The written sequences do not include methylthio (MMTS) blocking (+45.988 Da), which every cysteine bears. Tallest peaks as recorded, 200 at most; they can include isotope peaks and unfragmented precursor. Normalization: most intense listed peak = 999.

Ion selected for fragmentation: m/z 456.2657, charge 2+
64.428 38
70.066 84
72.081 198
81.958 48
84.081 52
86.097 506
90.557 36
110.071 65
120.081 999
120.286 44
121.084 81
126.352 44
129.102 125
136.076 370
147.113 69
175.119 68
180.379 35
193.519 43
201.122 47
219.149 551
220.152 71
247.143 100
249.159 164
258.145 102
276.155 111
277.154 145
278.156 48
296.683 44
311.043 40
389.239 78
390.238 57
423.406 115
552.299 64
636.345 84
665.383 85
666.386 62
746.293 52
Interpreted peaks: y1+ = 147.113, y2+ = 276.155, y3+ = 389.239, y4+ = 552.299, y5+ = 665.383, b2+ = 247.143, y1-H2O+ = 129.102, y2-H2O+ = 258.145, a2+ = 219.149, int IY-CO = 249.159, int IY = 277.154, int IYI = 390.238, imm V = 72.081, imm K-NH3 = 84.081, imm L/I = 86.097, imm F = 120.081, imm Y = 136.076, imm F isotope = 121.084, a2+ isotope = 220.152, int IY isotope = 278.156, y5+ isotope = 666.386
Top candidate: FVIYIEK (very high)
PTMs: none
Molecular formula: C46H70N8O11
Calculated mass: 910.5164 Da
Error: +0.5 ppm
Backbone bonds with an ion: 5 of 6
Observed mass: 910.517 Da
Residues the ladder does not order: F1-V2

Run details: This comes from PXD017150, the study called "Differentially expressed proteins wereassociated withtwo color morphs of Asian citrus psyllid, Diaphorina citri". Derived from Diaphorina citri. Whole psyllids cryoground, TCA/acetone precipitation, urea/TEAB resuspension, DTT reduction, MMTS alkylation, trypsin digestion, MCX SPE cleanup; LC-MS/MS on a Q Exactive. Peptides were generated by digestion with trypsin. Which instrument? Q Exactive.